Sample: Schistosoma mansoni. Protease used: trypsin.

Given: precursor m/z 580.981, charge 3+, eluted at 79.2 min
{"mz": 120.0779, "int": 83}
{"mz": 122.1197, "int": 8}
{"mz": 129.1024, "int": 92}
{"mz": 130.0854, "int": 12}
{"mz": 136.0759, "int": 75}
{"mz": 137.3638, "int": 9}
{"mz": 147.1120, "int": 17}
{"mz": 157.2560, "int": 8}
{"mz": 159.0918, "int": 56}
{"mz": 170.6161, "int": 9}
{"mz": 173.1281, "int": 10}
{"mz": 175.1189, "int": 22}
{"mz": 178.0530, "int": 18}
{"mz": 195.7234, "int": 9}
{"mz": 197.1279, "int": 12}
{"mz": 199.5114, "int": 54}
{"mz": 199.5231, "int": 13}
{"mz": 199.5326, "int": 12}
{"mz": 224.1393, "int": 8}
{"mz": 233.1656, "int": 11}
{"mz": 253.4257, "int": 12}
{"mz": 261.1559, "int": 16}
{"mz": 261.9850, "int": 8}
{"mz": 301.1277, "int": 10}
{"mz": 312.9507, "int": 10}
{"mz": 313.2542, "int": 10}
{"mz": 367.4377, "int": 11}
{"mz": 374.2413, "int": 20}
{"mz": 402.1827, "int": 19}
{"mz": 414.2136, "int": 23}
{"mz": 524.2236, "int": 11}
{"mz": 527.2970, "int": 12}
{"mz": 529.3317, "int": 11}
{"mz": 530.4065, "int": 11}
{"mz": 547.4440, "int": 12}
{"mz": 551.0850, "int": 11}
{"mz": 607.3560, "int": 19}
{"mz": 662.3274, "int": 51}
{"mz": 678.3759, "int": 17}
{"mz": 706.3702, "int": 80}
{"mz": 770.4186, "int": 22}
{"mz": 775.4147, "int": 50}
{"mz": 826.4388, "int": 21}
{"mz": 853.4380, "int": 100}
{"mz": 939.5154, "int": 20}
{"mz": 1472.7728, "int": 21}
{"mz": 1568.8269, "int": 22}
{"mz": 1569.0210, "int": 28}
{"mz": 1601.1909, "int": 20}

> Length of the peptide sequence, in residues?
Residues: 15.

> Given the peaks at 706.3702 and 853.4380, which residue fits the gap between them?
Subtraction gives 147.0678, which matches the residue mass of phenylalanine (F) (147.0684).

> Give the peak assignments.
147.1120 is y1 +K; 261.1559 is y3 +GG; 374.2413 is y4 +L; 662.3274 is y6 +C(+57.02)Q; 775.4147 is y7 +L; 706.3702 is b6; 853.4380 is b7 +F; 129.1024 is y1-H2O; 130.0854 is y1-NH3; 678.3759 is a6; 402.1827 is int(LC(+57.02)Q); 120.0779 is immonium F; 136.0759 is immonium Y

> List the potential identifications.
MRYLAAFLLC(+57.02)QLGGK
Confidence: near certain
Runners-up: nothing close

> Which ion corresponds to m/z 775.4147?
m/z 775.4147 is identified as y7, representing the last 7 residues (LCQLGGK), charge 1+.

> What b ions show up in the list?
b6 and b7.

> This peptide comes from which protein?
Large ribosomal subunit protein P2 (G4VFI4), residues 1 to 15.

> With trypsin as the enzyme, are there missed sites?
The enzyme failed to cut after R2, giving a count of 1.